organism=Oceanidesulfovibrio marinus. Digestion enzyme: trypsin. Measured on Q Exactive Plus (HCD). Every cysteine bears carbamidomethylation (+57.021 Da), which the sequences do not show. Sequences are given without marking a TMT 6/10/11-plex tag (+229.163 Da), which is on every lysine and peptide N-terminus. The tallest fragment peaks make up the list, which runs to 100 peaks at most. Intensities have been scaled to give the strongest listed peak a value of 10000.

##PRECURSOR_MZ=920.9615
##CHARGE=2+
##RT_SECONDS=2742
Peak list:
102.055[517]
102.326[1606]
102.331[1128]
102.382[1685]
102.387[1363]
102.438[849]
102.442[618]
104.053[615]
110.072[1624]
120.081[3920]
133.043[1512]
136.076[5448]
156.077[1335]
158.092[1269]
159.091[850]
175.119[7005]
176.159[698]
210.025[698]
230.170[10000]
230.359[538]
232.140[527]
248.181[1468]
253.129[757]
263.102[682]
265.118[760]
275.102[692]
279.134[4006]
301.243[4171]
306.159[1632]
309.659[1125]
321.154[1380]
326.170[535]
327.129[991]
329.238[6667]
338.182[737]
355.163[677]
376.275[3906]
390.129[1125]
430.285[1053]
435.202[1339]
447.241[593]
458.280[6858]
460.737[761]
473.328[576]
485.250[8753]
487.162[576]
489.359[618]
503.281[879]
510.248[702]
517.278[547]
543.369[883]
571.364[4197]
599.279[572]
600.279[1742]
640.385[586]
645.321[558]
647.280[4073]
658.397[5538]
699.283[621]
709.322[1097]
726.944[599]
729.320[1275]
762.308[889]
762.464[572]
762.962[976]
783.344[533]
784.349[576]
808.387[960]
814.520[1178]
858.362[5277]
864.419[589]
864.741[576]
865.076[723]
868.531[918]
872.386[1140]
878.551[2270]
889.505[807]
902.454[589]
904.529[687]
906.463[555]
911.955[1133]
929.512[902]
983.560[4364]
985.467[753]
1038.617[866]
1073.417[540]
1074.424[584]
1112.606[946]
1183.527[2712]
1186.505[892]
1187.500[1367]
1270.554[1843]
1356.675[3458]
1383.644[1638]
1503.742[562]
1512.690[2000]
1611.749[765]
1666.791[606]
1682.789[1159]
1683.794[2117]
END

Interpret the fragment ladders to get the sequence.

For the precursor at m/z 920.9615 in charge state 2+, the neutral mass is 1839.908 Da.

Start at 19.018 (water plus a proton) and follow the y series from the C-terminus:
y1 175.119: +156.101 = R
y2 338.182: +163.063 = Y
y3 485.250: +147.068 = F
y4 600.279: +115.029 = D
y5 729.320: +129.041 = E
y6 858.362: +129.042 = E
y? 1183.527: +325.165 = a gap, not read here
y? 1270.554: +87.027 = S
y? 1383.644: +113.090 = L/I
y? 1512.690: +129.046 = E
Step from the last y ion to MH+: 328.23 = V with the terminal +229.16

b-ion ladder, read starting at the N-terminus, from a single proton (1.007):
b1 329.238: +328.231 = V with the terminal +229.16
b2 458.280: +129.042 = E
b3 571.364: +113.084 = L/I
b4 658.397: +87.033 = S
b6 868.531: +210.134 = possibly L/I + P
b7 983.560: +115.029 = D
b8 1112.606: +129.046 = E
b10 1356.675: +244.069 = possibly D + E, or M(+15.99) + P
b11 1503.742: +147.067 = F
b12 1666.791: +163.049 = Y
From the last b ion to the whole peptide (MH+, less water): 156.11 = R

Result: VELS[210.134 Da]DEEDFYR, incomplete where a mass is shown. Read L as L or I.

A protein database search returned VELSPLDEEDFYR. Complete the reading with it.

PL weighs 210.137, for the gap of 210.134.
Peptide mass: 1839.909 Da (calculated).

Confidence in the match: confident
Assignments: 230.17: whole tag; 485.25: y3; 175.12: y1; 458.28: b2; 329.24: b1; 658.40: b4; 136.08: Imm-Y; 858.36: y6; 983.56: b7; 571.36: b3; 301.24: a1; 120.08: Imm-F; 1356.68: b10; 1183.53: y9; 1512.69: y12; 1270.55: y10; 600.28: y4; 1383.64: y11; 321.15: y2-NH3; 729.32: y5; 158.09: y1-NH3; 911.96: precursor-H2O(2+); 430.29: a2; 1112.61: b8; 868.53: b6; 543.37: a3; 338.18: y2; 263.10: internal-DF; 699.28: internal-PLDEED; 1666.79: b12; 640.39: b4-H2O; 1503.74: b11; 326.17: internal-PLD; 102.06: Imm-E